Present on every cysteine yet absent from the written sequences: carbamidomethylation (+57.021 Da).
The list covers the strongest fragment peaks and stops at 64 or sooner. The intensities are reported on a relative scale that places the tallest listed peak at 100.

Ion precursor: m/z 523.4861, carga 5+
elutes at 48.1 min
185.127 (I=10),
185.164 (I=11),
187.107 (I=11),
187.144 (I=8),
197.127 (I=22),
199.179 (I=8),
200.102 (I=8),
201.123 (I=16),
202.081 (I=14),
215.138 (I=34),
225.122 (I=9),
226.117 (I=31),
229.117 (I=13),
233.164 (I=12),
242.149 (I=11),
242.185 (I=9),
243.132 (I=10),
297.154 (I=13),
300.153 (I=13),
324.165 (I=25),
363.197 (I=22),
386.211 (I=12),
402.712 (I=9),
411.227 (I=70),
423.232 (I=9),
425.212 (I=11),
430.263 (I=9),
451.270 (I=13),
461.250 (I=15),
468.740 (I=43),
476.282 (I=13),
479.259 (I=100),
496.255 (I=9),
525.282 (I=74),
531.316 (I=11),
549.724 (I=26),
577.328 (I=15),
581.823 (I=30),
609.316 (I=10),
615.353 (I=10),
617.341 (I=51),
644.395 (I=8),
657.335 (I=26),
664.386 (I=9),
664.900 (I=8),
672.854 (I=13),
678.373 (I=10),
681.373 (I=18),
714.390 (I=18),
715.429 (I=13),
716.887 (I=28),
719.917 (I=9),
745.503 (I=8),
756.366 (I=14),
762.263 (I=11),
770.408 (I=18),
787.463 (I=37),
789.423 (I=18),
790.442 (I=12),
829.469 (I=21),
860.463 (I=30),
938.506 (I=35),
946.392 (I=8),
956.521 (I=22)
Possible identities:
1. ELFERLPAPQAQAIIDAAHRPNR: 90%
Mods: none; Formula: C115H185N37O33; Mass error: +0.2 ppm; Protein match: Uncharacterized protein (PHATRDRAFT_46336, B7G0V7); Position in protein: 240-262; Taxon: Phaeodactylum tricornutum; Measured neutral mass: 2612.394 Da; Residues whose order the peaks leave open: E1-L2, F3-A8, P9-Q10, A17-R20, P21-R23
Peak identities: 185.127: internal-AI | 200.102: internal-QA | 201.123: internal-ID-CO | 215.138: a_2 | 225.122: b_2-H2O | 226.117: internal-PQ | 229.117: internal-ID | 243.132: b_2 | 297.154: internal-APQ | 300.153: internal-IDA | 386.211: y_3 | 402.712: y_7-NH3 2+ | 411.227: y_7 2+ | 425.212: internal-PQAQ | 468.740: y_8 2+ | 525.282: y_9 2+ | 581.823: y_10 2+ | 617.341: y_11 2+ | 657.335: b_5-H2O | 672.854: y_12-NH3 2+ | 681.373: y_12 2+ | 716.887: y_13 2+ | 770.408: b_6-H2O | 938.506: b_8-H2O | 956.521: b_8

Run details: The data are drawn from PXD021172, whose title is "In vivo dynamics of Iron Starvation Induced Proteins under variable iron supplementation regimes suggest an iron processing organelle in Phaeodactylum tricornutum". Organism: Phaeodactylum tricornutum. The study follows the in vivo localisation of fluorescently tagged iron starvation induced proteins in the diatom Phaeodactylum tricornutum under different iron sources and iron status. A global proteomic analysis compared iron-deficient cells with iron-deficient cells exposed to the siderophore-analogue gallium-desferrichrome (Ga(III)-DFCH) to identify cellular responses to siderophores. The sample: material: cells. Digestion was done with trypsin. Acquisition instrument: Q Exactive Plus.